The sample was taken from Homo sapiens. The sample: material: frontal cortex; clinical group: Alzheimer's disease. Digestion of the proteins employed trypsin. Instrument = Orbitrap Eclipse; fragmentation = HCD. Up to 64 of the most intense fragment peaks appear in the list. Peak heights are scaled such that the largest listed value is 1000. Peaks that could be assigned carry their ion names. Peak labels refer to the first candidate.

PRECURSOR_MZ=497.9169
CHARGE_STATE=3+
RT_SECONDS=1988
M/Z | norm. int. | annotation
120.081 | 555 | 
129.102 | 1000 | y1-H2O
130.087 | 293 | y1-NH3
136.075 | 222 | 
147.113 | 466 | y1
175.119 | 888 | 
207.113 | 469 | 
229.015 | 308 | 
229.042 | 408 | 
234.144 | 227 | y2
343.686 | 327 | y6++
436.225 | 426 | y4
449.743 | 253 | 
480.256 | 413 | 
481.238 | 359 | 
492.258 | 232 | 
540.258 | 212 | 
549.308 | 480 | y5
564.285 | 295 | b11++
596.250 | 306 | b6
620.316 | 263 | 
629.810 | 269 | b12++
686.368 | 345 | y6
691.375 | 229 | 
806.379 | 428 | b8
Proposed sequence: GEHGNTPLHLAMSK 99%
Molecular formula: C63H102N20O20S
Precursor error: -0.8 ppm
Backbone bonds with an ion: 7 of 13
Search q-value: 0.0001
Source protein: 85/88 kDa calcium-independent phospholipase A2 (PLA2G6, O60733)
Protein's organism: Homo sapiens
Neutral mass: 1490.729 Da
Stretches of unproven order: G1-T6, P7-L8